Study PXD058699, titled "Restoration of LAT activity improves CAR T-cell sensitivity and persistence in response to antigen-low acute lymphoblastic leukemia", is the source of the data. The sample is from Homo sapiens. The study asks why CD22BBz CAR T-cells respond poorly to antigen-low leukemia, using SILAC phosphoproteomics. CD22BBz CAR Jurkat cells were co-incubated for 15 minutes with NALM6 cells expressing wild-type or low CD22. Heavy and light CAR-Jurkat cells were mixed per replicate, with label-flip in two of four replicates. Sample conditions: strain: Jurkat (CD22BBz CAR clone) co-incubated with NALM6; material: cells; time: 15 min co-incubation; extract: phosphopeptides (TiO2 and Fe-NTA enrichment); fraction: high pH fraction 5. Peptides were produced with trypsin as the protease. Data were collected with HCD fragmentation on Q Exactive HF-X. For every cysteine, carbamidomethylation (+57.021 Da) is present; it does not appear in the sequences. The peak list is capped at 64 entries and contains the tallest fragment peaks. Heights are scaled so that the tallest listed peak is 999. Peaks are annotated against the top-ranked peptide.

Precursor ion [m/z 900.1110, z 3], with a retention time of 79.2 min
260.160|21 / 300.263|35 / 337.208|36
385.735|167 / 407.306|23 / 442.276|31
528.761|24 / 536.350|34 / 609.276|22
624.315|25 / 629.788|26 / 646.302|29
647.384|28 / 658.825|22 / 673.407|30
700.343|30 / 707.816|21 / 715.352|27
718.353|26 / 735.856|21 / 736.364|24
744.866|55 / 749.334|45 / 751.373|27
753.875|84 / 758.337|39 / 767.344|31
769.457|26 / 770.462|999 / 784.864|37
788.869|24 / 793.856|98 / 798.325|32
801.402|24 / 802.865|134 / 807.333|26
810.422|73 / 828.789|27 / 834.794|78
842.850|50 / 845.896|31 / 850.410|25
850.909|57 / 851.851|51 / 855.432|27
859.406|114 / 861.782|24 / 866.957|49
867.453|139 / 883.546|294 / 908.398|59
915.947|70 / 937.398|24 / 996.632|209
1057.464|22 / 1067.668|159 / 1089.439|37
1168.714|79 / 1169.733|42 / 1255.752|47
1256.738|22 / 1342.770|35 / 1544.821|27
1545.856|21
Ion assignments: {"407.306": "y3+ +LIR(+6.02)", "536.350": "y4+ +E", "673.407": "y5+ +H", "337.208": "y5++", "770.462": "y6+ +P", "385.735": "y6++", "883.546": "y7+ +I", "442.276": "y7++", "996.632": "y8+ +I", "1067.668": "y9+ +A", "1168.714": "y10+ +T", "1255.752": "y11+ +S", "1342.770": "y12+ +S", "1544.821": "y14+ +SD", "851.851": "b15++", "908.398": "b16++ +I", "647.384": "b6-H3PO4+", "528.761": "b9-H3PO4++", "629.788": "b11-H3PO4++", "767.344": "b14-H3PO4++", "807.333": "b14-H2O++", "802.865": "b15-H3PO4++", "842.850": "b15-H2O++", "859.406": "b16-H3PO4++", "915.947": "b17-H3PO4++", "867.453": "parent-H3PO4+++"}
Match: APS(+79.97)R(+6.02)K(+4.03)DS(+79.97)LESDSSTAIIPHELIR(+6.02) (prob. 90%) or APS(+79.97)R(+6.02)K(+4.03)DSLES(+79.97)DSSTAIIPHELIR(+6.02) (prob. 5%)
Same sequence; the site is what is uncertain.
Mods: phosphorylation on S3, a heavy SILAC label on R4, a SILAC label on K5, phosphorylation on S7 and a heavy SILAC label on R23
Elemental formula: C95[13C]12H178[2H]4N32O44P2
Calculated monoisotopic mass: 2697.3117 Da
Matched intensity: 68%
Backbone bonds with an ion: 11 of 22
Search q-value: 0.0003